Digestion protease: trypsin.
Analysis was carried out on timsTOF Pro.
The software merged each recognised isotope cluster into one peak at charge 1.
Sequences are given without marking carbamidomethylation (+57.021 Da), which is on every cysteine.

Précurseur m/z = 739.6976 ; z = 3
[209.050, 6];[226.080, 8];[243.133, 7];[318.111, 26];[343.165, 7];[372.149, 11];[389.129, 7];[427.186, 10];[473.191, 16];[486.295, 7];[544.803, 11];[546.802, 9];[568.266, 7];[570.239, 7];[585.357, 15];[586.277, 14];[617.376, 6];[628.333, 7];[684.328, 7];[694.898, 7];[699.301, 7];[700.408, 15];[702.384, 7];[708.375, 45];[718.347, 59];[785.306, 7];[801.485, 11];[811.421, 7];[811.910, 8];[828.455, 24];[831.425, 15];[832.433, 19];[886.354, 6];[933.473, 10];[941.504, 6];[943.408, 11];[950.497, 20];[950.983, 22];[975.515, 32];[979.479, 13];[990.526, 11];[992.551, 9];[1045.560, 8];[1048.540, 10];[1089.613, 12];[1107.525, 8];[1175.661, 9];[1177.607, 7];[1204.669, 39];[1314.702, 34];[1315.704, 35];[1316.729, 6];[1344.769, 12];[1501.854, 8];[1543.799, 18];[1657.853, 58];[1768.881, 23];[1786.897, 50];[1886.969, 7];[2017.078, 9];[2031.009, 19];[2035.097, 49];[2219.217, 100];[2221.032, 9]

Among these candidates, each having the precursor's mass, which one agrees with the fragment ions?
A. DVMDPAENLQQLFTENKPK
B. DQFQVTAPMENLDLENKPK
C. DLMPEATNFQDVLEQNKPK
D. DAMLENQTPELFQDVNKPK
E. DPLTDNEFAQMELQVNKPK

Candidate D. The b and y ion matches total 1 for A, 1 for B, 1 for C, 13 for D and 1 for E.

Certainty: firm, 99%
Labelled peaks: 1657.853: y14, 1786.897: y15, 708.375: y12^2, 1315.704: y11 M+1, 1314.702: y11, 975.515: y8, 318.111: b3, 828.455: y7, 1768.881: y15-18, 950.497: y16^2, 2031.009: y17, 1543.799: y13, 700.408: y6, 372.149: int ENQ, 544.803: y9^2, 811.421: y7-17, 486.295: y4, 785.306: b7-17, 886.354: b8-17, 941.504: y16-18^2